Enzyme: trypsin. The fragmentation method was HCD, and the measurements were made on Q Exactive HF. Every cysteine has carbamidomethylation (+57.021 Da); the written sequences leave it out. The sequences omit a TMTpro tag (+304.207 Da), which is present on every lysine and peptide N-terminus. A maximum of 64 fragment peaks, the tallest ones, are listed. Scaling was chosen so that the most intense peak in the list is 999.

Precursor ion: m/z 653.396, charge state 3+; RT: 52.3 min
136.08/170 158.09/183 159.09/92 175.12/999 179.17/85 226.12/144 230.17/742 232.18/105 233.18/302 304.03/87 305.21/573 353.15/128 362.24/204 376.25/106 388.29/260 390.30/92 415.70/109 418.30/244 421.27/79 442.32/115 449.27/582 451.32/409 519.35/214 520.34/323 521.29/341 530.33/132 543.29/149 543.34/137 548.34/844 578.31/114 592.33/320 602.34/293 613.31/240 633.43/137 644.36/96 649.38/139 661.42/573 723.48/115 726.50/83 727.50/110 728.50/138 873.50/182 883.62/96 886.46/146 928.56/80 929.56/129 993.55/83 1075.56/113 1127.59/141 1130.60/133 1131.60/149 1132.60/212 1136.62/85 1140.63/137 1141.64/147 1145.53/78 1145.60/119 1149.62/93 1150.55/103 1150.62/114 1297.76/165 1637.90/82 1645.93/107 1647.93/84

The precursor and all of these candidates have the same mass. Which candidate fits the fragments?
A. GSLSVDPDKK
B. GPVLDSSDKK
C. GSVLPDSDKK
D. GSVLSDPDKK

The answer is GSVLPDSDKK, option C. Series b and y, matched ions: 7 for A, 8 for B, 12 for C and 10 for D.

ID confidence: 99%
Labelled peaks: whole tag = 305.21, b1 = 362.24, a2 = 421.27, y2++ = 442.32, b2 = 449.27, y1 = 451.32, a3 = 520.34, b3-H2O = 530.33, y4++ = 543.34, b3 = 548.34, a4 = 633.43, y6++ = 649.38, b4 = 661.42, b6 = 873.50, y2 = 883.62, b8 = 1075.56, y6 = 1297.76